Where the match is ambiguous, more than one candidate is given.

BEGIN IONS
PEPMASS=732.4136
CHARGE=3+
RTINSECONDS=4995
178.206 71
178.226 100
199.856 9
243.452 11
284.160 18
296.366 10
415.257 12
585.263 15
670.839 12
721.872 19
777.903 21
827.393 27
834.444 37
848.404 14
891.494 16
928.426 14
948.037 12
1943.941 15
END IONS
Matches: {"STLLLLLTGK[GG]LTPTHGEMR": "good"}
Formula: C96H167N27O29S
Error: +2.1 ppm
Intensity explained: 26%
Cleavages seen: 5 of 18
Taxon: Homo sapiens
Precursor neutral mass: 2194.219 Da
Order not fixed by the main ion series: S1-L4, L7-T8, G9-L11, T12-R19
Assigned peaks: b3-H2O 284.16; b4 415.26; y11 2+ 670.84; y13 2+ 777.90; y14 2+ 834.44; y8 928.43

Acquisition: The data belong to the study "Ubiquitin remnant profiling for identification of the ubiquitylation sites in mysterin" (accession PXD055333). Sampled organism(s): Homo sapiens. Sample conditions: strain: HEK293T; material: cells; genotype: mysterin RING finger and RZ finger mutant (H4014N/H4509A) overexpression; extract: K-ε-GG ubiquitin remnant peptide enrichment. Enzymatic digestion was performed using trypsin. Tandem mass spectra were obtained on Orbitrap Fusion Lumos by means of HCD fragmentation.